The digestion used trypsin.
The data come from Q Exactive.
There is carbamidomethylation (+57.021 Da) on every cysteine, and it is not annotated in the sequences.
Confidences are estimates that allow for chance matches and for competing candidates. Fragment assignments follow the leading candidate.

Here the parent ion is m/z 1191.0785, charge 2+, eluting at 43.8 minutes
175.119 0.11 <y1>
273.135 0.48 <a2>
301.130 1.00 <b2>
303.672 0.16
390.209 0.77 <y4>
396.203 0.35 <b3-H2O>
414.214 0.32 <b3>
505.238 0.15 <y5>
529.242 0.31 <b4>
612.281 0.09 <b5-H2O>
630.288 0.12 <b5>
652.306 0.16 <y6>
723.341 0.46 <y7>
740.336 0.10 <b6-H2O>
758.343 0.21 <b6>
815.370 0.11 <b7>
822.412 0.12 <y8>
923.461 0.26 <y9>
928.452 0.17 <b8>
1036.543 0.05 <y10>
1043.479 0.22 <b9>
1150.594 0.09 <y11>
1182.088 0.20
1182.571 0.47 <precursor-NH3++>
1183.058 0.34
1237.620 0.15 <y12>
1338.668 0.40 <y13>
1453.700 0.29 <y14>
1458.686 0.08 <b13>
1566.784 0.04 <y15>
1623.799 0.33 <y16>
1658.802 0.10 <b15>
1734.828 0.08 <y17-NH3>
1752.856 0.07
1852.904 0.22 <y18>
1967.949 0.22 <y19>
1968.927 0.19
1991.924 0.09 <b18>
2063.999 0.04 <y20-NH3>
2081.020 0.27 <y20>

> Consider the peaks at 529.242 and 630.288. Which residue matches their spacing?
Spacing 101.046 -> threonine (T), residue mass 101.048.

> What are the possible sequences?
{"HYIDTQGLDTSNLTVAFDGASR": "99%"}

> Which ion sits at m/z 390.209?
The annotation at m/z 390.209 is y4, which stands for the last 4 residues (GASR), charge 1+.